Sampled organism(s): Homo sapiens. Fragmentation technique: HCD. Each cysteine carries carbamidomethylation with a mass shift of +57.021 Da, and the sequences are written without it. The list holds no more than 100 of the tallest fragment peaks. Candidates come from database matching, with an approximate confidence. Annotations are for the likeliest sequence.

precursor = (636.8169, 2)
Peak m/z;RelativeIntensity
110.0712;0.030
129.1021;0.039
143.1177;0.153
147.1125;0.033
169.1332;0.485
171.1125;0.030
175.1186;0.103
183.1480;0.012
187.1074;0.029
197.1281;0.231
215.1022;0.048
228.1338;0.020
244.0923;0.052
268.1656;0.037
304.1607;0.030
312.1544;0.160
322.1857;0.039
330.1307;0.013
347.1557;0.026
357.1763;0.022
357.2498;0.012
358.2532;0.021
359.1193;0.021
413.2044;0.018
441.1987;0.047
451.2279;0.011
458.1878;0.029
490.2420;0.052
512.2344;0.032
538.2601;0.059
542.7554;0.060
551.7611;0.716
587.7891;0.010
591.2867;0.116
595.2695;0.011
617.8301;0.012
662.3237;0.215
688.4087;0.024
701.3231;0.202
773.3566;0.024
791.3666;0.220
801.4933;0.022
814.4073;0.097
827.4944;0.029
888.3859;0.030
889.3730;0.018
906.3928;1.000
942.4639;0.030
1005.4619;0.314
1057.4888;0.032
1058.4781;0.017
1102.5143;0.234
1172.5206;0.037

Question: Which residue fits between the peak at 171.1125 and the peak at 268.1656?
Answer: Between the peaks lies a gap of 97.0531, matching proline (P), for which the residue mass is 97.0528.

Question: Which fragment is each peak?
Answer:
mz,ion
143.12,a2
169.13,PV-CO internal
171.11,b2
175.12,y1
187.11,VD-CO internal
197.13,PV internal
215.10,VD internal
268.17,b3
304.16,y2
312.15,PVD internal
441.20,PVDE internal
490.24,y3
512.23,PVDEA internal
542.76,y9-H2O++
551.76,y9++
591.29,y4
662.32,y5
773.36,y6-H2O
791.37,y6
888.39,y7-H2O
889.37,y7-NH3
906.39,y7
1005.46,y8
1102.51,y9

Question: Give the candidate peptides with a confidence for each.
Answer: GLPVDEATWER, probability 0.99